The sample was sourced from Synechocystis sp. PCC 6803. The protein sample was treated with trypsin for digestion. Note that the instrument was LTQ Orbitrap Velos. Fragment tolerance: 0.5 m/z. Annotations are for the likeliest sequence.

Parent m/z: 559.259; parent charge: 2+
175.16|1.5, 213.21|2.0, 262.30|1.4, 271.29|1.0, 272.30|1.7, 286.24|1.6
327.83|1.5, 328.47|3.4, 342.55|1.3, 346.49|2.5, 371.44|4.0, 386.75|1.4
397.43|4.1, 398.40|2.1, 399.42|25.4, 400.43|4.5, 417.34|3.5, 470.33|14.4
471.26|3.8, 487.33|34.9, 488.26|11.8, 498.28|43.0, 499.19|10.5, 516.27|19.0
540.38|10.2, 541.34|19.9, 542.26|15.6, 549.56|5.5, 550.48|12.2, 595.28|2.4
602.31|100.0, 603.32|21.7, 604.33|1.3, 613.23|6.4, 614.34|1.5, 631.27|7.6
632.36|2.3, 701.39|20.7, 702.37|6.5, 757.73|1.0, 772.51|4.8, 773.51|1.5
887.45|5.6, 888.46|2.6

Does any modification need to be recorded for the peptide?
Nope.

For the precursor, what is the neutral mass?
1116.503 Da, which is the difference m/z − 1.00728 multiplied by 2.

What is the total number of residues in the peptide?
Residue count: 10.

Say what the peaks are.
175.16,y1 +R
487.33,y4 +PQS
602.31,y5 +D
701.39,y6 +V
772.51,y7 +A
887.45,y8 +D
417.34,b4
516.27,b5 +V
631.27,b6 +D
470.33,y4-NH3
213.21,b2-H2O
498.28,b5-H2O
613.23,b6-H2O
550.48,precursor-H2O++
471.26,y4-NH3 isotope
488.26,y4 isotope
499.19,b5-H2O isotope
603.32,y5 isotope
614.34,b6-H2O isotope
632.36,b6 isotope
702.37,y6 isotope
773.51,y7 isotope
888.46,y8 isotope

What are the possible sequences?
ETDAVDPQSR
Match probability: 99%

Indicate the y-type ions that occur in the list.
y1, y4, y5, y6, y7 and y8.

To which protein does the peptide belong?
UDP-glucose 4-epimerase (slr1540, P73424), residues 111 to 120.

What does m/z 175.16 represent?
For m/z 175.16, the assignment is y1: the last residue (R), charge 1+.

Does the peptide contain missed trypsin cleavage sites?
No site was missed.